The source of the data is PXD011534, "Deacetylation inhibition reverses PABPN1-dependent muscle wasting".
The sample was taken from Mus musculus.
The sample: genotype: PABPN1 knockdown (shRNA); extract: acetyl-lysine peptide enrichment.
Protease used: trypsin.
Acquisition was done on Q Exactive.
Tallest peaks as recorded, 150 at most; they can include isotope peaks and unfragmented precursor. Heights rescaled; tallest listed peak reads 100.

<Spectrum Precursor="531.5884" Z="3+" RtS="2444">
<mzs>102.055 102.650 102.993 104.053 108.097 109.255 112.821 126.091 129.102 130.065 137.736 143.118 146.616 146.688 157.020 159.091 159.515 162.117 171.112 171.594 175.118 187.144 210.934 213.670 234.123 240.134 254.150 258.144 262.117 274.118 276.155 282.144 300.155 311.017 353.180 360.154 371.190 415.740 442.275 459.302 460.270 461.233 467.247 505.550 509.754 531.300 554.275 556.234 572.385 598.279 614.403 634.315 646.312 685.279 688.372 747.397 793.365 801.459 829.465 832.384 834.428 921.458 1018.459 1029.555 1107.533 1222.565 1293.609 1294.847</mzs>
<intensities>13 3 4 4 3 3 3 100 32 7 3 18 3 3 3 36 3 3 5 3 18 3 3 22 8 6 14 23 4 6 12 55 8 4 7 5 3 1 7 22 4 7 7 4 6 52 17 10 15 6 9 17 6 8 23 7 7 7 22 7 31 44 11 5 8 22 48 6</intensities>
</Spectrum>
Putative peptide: EK(ac)ADWSSLSRDEK [confident]
Mods: acetylation on K2 | Formula: C67H105N19O26 | Theoretical neutral mass: 1591.7478 Da | Precursor error: -2.8 ppm | Share of listed intensity explained: 57% | Cleavages seen: 8 of 12 | Protein match: Cytochrome c oxidase subunit 4 isoform 1, mitochondrial (Cox4i1, P19783) | Position in protein: 66-78 | Measured neutral mass: 1591.743 Da
Ion assignments:
276.155 y2
634.315 y5
747.397 y6
834.428 y7
921.458 y8
461.233 y8²⁺
1107.533 y9
554.275 y9²⁺
1222.565 y10
1293.609 y11
300.155 b2
371.190 b3
129.102 y1-H2O
258.144 y2-H2O
282.144 b2-H2O
353.180 b3-H2O
102.055 a1
274.118 int. WS
126.091 K(ac)-NH3 immonium
143.118 K(ac) immonium
159.091 W immonium